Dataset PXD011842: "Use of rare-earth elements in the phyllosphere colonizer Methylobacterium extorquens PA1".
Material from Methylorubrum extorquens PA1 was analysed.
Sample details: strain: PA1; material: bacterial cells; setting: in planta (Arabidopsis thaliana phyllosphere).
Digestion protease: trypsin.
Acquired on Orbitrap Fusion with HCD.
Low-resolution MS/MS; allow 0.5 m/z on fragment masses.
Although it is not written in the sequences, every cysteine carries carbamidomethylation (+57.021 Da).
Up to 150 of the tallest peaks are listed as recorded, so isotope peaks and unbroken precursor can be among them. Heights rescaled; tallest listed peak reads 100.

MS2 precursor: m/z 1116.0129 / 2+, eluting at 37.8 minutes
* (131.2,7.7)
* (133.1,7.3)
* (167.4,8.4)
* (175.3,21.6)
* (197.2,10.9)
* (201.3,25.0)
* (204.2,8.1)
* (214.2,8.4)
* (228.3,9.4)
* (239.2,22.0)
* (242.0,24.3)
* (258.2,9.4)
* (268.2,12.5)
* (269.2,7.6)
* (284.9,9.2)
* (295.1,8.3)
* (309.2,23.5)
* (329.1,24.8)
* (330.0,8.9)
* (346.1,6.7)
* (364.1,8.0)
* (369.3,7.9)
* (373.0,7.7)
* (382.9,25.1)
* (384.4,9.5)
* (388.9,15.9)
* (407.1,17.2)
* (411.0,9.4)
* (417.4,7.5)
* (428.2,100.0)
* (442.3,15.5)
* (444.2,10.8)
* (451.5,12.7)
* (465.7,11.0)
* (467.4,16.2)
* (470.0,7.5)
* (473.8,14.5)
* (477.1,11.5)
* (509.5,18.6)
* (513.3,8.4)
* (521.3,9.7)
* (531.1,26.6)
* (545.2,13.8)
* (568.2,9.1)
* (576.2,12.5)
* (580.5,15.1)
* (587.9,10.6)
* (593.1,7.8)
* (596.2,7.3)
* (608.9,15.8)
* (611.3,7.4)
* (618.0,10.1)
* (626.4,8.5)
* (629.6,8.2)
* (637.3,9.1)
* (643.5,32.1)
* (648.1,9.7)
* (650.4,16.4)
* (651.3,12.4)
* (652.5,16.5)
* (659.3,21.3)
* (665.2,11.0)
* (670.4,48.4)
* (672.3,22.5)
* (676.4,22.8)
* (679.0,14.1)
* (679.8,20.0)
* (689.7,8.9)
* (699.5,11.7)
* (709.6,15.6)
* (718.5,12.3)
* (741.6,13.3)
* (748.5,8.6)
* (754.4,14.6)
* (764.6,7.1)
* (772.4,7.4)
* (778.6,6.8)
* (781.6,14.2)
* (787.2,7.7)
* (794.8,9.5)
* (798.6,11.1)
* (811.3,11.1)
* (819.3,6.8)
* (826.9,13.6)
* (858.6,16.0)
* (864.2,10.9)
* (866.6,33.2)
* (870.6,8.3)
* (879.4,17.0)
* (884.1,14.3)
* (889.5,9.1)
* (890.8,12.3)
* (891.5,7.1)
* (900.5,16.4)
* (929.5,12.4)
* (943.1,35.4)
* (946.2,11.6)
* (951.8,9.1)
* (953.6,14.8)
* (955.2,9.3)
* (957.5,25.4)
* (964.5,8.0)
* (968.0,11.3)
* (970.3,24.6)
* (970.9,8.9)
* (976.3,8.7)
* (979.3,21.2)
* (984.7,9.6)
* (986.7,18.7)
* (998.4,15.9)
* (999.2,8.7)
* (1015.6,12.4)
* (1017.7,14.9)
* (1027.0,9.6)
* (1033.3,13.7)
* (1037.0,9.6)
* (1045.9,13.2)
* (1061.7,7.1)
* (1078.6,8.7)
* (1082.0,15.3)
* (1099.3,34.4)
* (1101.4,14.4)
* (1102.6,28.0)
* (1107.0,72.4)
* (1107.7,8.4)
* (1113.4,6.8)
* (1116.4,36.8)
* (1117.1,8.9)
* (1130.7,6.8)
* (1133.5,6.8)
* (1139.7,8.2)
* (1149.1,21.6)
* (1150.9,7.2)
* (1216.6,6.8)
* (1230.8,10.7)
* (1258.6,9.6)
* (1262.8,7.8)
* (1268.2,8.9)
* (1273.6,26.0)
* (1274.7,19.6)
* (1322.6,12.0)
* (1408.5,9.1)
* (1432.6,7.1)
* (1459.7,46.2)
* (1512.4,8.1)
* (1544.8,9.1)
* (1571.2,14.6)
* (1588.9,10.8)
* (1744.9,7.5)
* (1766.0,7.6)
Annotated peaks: 175.3 = y1 +R | 428.2 = y4 +PGV | 670.4 = y7 +GGQ | 870.6 = y9 +AE | 957.5 = y10 +S | 1101.4 = y12 +GS | 1216.6 = y13 +D | 608.9 = y13++ | 1273.6 = y14 +G | 1459.7 = y16 +GE | 1744.9 = y19 +GVE | 242.0 = b2 +QL | 329.1 = b3 +S | 643.5 = b7 | 772.4 = b8 +E | 1015.6 = b11 +GEG | 1130.7 = b12 +D | 1432.6 = b16 | 596.2 = y6-NH3 | 943.1 = y21-H2O++ | 626.4 = b7-NH3 | 754.4 = b8-H2O | 811.3 = b9-H2O | 998.4 = b11-NH3 | 1113.4 = b12-NH3 | 214.2 = a2 | 1107.0 = parent-H2O++ | 999.2 = b11-NH3 iso1 | 1274.7 = y14 iso1
Putative peptide: QLSASGVEGEGDGSSAEGGQPGVR - high
Monoisotopic mass: 2230.0098 Da; Precursor error: +0.7 ppm; Cleavages seen: 14 of 23; Source protein: DNA topoisomerase 1 (topA, A0AAX3WAC4); Precursor neutral mass: 2230.011 Da